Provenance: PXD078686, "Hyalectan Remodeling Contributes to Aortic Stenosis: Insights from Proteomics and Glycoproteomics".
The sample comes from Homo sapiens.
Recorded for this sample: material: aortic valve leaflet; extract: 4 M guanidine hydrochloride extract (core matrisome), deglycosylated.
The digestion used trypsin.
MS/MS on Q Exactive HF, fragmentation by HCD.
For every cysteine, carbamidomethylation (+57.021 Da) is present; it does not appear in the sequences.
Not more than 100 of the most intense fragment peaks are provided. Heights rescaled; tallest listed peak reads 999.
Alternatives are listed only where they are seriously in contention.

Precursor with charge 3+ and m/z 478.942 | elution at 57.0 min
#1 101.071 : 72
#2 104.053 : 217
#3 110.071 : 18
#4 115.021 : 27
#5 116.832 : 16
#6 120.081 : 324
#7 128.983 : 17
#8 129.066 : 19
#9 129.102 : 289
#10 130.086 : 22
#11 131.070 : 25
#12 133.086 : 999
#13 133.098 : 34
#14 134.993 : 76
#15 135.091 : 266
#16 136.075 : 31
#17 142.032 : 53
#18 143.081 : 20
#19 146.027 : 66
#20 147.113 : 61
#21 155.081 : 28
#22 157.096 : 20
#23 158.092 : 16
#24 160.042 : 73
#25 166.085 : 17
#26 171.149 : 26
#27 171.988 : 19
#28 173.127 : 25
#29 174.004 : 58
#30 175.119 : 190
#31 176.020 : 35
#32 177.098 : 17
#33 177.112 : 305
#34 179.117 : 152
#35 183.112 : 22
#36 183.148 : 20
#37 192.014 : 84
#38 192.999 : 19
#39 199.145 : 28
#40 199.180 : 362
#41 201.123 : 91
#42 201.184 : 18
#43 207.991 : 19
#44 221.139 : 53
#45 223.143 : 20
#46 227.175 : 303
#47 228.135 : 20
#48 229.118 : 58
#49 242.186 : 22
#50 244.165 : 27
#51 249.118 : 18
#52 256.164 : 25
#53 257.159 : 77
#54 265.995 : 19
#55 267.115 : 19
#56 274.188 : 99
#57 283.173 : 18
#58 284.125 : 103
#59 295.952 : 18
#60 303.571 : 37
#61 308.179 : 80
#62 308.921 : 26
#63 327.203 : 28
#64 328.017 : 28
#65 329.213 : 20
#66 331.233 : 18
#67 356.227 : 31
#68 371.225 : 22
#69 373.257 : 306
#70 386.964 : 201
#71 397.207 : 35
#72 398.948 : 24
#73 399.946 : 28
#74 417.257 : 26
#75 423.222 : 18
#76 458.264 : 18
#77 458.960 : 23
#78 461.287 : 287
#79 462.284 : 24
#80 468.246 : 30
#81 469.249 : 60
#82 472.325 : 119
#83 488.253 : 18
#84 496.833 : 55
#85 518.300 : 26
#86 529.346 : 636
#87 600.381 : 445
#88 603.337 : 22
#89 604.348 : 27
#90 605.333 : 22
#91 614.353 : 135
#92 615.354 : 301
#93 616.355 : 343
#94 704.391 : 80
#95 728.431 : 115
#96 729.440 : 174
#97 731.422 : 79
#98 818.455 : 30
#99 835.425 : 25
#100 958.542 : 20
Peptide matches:
- LKEVFSMAGVVVR (very strong)
Formula: C65H111N17O17S
Matched intensity: 34%
Bonds covered: 10 of 12
Stretches of unproven order: L1-K2, V4-F5
Peak annotations: y1 (175.119); y2 (274.188); y3 (373.257); y4 (472.325); y5 (529.346); y6 (600.381); y7 (731.422); y8 (818.455); b2 (242.186); b3 (371.225); b6 (704.391); b7 (835.425); y1-NH3 (158.092); y2-NH3 (257.159); y3-NH3 (356.227); b3-H2O^2 (177.112); internal AGV (228.135); internal GVV (256.164); internal AGVV (327.203); immonium M (104.053); immonium F (120.081)